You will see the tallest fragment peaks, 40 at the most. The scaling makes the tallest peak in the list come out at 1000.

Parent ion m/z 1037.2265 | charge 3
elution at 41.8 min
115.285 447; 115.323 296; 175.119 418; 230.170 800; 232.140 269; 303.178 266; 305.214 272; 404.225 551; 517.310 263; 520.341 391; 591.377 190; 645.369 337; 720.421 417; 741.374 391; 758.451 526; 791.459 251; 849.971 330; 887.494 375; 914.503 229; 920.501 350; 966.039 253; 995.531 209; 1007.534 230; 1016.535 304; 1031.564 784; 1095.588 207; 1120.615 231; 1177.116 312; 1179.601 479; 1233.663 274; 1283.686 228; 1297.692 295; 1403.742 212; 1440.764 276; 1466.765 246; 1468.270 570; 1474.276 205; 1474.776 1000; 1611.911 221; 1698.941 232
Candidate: SK(tmtpro)AEAESLYQSK(tmtpro)YEELQITAGR
Probability correct: 0.99
Runners-up: none
Calculated monoisotopic mass: 3108.6588 Da
Share of listed intensity explained: 62%
Backbone bonds with an ion: 20 of 21
Species: Homo sapiens
Residues whose order the peaks leave open: S1-K2
What each peak is:
115.285 447 [?]; 115.323 296 [?]; 175.119 418 [y(1)]; 230.170 800 [?]; 232.140 269 [y(2)]; 303.178 266 [y(3)]; 305.214 272 [whole tag]; 404.225 551 [y(4)]; 517.310 263 [y(5)]; 520.341 391 [b(2)]; 591.377 190 [b(3)]; 645.369 337 [y(6)]; 720.421 417 [b(4)]; 741.374 391 [b(11)-NH3^2+]; 758.451 526 [y(7)]; 791.459 251 [b(5)]; 849.971 330 [y(12)^2+]; 887.494 375 [y(8)]; 914.503 229 [?]; 920.501 350 [b(6)]; 966.039 253 [b(12)^2+]; 995.531 209 [y(14)^2+]; 1007.534 230 [b(7)]; 1016.535 304 [y(9)]; 1031.564 784 [?]; 1095.588 207 [y(16)^2+]; 1120.615 231 [b(8)]; 1177.116 312 [?]; 1179.601 479 [y(10)]; 1233.663 274 [?]; 1283.686 228 [b(9)]; 1297.692 295 [?]; 1403.742 212 [?]; 1440.764 276 [?]; 1466.765 246 [?]; 1468.270 570 [b(21)^2+]; 1474.276 205 [?]; 1474.776 1000 [?]; 1611.911 221 [y(11)]; 1698.941 232 [y(12)]

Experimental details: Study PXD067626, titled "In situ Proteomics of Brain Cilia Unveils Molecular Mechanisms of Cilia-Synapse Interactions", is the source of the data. Origin (species): Mus musculus. Recorded for this sample: extract: streptavidin-enriched biotinylated proteins; fraction: fraction 6. The digest was prepared with trypsin. Peptides were fragmented with HCD.